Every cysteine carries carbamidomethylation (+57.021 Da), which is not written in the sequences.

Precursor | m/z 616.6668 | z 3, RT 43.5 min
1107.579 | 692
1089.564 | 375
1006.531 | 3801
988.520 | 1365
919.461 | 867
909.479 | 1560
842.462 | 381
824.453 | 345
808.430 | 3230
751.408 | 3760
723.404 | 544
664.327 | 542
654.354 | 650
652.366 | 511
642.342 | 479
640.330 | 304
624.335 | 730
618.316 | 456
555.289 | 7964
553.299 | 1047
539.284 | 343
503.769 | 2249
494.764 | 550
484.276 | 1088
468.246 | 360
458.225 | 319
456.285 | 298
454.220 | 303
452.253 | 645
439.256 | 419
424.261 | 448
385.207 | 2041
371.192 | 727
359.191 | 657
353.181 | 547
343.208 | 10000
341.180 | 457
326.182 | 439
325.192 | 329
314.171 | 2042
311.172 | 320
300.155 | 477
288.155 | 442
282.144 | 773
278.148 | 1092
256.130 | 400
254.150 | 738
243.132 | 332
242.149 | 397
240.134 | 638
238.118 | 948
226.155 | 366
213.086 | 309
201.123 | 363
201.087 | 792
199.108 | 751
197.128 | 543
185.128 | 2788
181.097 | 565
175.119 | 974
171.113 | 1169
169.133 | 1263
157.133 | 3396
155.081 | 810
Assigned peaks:
175.12,y1 +R
343.21,y3 +PA
555.29,y5 +PD
278.15,y5++
654.35,y6 +V
751.41,y7 +P
808.43,y8 +G
909.48,y9 +T
1006.53,y10 +P
503.77,y10++
1107.58,y11 +T
185.13,b2 +AL
314.17,b3 +E
385.21,b4 +A
484.28,b5 +V
642.34,b7 +AS
842.46,b9 +VT
326.18,y3-NH3
988.52,y10-H2O
494.76,y10-H2O++
1089.56,y11-H2O
624.34,b7-H2O
723.40,b8-H2O
824.45,b9-H2O
157.13,a2
456.29,a5
155.08,int. GP
169.13,int. PV-CO
171.11,int. AV
181.10,int. TP-H2O
197.13,int. PV
199.11,int. TP
201.09,int. EA
201.12,int. VT
213.09,int. PD
238.12,int. PTG-H2O
242.15,int. AVA
243.13,int. LE
254.15,int. GPV
256.13,int. PTG
282.14,int. EAV-H2O
288.16,int. SVT
300.16,int. EAV
353.18,int. PTGP
359.19,int. ASVT
371.19,int. EAVA
452.25,int. PTGPV
Leading candidate: ALEAVASVTPTGPVPDPAR, confident, 99%
Cleavages seen: 14 of 18 | Protein: GAS2-like protein 1 (GAS2L1, Q99501) | Position in protein: 531-549 | Protein's organism: Homo sapiens | Observed mass: 1846.979 Da | Stretches of unproven order: A1-L2, A6-S7, P15-D16, P17-A18

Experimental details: Organism: Homo sapiens. The digestion used trypsin. Method used for fragmentation: HCD.